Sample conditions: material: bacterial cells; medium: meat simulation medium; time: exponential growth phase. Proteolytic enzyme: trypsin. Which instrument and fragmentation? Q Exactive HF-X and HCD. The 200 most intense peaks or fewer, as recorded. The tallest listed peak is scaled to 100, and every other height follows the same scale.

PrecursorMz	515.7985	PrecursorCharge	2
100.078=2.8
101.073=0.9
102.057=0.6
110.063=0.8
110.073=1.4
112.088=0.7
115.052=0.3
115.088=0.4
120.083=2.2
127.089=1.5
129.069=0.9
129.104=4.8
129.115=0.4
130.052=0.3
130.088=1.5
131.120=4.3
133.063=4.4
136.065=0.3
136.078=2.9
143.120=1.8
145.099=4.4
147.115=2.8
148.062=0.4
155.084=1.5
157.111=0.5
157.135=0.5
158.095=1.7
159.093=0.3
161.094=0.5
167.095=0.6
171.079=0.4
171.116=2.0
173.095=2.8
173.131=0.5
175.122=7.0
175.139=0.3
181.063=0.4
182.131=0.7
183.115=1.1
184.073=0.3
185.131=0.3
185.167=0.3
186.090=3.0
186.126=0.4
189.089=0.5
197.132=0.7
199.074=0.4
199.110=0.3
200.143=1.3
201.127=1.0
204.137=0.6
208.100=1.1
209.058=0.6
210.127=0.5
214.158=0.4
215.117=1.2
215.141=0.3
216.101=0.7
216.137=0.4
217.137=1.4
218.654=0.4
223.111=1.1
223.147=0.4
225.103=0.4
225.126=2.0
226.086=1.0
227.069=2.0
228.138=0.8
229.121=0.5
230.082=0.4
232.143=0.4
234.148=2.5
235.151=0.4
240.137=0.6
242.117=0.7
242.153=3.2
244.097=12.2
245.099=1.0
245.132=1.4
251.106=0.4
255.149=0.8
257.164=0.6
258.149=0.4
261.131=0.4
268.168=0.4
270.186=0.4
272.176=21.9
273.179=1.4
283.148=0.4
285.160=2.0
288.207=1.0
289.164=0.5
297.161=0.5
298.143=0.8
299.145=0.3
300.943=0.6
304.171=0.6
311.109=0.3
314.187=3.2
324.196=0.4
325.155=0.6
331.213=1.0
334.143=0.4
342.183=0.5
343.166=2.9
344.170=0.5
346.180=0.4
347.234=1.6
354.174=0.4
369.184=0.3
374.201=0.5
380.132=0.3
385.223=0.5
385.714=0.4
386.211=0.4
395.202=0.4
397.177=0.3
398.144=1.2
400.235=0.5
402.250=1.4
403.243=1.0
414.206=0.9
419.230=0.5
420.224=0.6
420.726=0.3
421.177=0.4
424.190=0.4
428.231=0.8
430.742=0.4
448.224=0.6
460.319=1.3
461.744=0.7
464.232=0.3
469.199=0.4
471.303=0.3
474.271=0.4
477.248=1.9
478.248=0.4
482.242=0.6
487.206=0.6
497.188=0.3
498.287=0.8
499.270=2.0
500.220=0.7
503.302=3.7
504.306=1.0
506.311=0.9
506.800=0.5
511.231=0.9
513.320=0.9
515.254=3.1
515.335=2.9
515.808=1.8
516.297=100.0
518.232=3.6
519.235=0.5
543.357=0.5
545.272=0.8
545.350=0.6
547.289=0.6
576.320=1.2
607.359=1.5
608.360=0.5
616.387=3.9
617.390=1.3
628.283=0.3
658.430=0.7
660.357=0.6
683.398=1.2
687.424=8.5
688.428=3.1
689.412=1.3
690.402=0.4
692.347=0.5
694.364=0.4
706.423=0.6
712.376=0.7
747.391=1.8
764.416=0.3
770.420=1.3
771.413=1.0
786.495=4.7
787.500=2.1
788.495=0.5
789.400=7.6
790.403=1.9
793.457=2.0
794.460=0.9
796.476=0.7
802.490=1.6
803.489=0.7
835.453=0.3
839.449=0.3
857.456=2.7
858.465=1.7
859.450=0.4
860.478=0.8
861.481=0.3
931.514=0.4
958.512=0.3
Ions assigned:
mz,ion
101.073,immonium Q
112.088,immonium R-NH3
129.115,immonium R
157.111,y1-H2O
158.095,y1-NH3
175.122,y1
216.101,a2
226.086,b2-H2O
227.069,b2-NH3
228.138,AGV internal
244.097,b2
245.099,b2 13C
257.164,y2-NH3
314.187,y3-NH3
325.155,b3-H2O
331.213,y3
343.166,b3
344.170,b3 13C
385.223,y4-NH3
386.211,a4
397.177,b4-NH3
402.250,y4
414.206,b4
503.302,y5
504.306,y5 13C
616.387,y6
617.390,y6 13C
687.424,y7
688.428,y7 13C
786.495,y8
787.500,y8 13C
Interpretation: DQVAITAGVR via the M+1 peak
How sure: very likely
Other contenders: none found
PTMs: none
Formula: C43H76N14O15
Calculated mass: 1028.5615 Da
Explained intensity: 19%
Bonds covered: 7 of 9
Measured neutral mass: 1029.582 Da (M+1 peak)
Probable co-eluting peptide: VALSM(ox)IQPR (2+), giving b2 171.116, y2 272.176, y3 400.235, y4 513.320, y5 660.357, y6 747.391, y7 860.478, y8 931.514